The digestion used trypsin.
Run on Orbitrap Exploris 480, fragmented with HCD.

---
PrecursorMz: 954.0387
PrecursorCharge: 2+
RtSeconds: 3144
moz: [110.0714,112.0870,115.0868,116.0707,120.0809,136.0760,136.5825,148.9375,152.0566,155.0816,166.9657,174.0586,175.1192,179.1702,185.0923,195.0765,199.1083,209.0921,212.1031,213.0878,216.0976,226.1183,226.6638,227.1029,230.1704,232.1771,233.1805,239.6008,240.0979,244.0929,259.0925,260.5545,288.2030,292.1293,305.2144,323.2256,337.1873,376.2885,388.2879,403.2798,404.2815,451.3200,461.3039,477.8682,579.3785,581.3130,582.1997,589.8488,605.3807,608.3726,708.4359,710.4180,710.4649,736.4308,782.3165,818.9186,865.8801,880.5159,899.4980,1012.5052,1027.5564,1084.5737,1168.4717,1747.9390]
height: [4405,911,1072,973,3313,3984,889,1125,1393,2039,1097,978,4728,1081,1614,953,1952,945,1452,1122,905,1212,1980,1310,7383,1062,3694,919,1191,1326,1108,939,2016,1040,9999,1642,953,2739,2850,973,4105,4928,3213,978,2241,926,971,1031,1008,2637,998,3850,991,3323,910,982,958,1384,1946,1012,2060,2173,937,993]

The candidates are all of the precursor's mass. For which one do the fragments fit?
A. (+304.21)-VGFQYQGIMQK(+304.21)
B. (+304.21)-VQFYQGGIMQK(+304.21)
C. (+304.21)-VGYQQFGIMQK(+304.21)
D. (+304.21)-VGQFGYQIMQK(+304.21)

Answer A: (+304.21)-VGFQYQGIMQK(+304.21).

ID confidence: secure, 99%
Peak assignments: 120.0809 [immonium F]; 136.0760 [immonium Y]; 305.2144 [whole tag]; 376.2885 [a1]; 404.2815 [b1]; 451.3200 [y1]; 461.3039 [b2]; 579.3785 [y2]; 608.3726 [b3]; 708.4359 [a4]; 710.4180 [y3]; 736.4308 [b4]; 880.5159 [y5]; 899.4980 [b5]; 1027.5564 [b6]; 1084.5737 [b7]